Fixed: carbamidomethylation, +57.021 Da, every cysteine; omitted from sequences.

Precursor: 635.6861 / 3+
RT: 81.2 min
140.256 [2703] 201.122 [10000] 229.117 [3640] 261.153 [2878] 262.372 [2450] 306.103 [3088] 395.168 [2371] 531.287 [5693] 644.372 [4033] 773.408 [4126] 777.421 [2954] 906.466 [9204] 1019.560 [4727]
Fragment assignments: 201.122 = a2 | 229.117 = b2 | 261.153 = y2 | 395.168 = internal-HGAE | 531.287 = y5 | 644.372 = y6 | 773.408 = y7 | 777.421 = b8 | 906.466 = b9 | 1019.560 = b10
Rank 1: DLLAVHGAELLEIAQANK - 0.90
PTMs: none | Elemental formula: C84H141N23O27 | Matched intensity: 86% | Bonds covered: 8 of 17 | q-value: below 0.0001 | Protein's organism: Streptococcus pneumoniae | Neutral mass: 1904.036 Da | Residues the ladder does not order: D1-L2, L3-A8, A14-A16, N17-K18

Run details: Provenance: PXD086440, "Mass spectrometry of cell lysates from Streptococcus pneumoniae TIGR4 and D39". Species listed for the study: Streptococcus pneumoniae TIGR4 and Streptococcus pneumoniae D39. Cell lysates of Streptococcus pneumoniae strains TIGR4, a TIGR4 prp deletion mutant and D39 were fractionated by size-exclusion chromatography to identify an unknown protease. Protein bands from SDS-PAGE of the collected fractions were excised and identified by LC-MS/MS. Recorded for this sample: strain: TIGR4; genotype: wild type; material: cell lysate; extract: size-exclusion fractions 4-5, >10 kDa, SDS-PAGE band. Proteolysis: trypsin. Acquisition instrument: Q Exactive HF.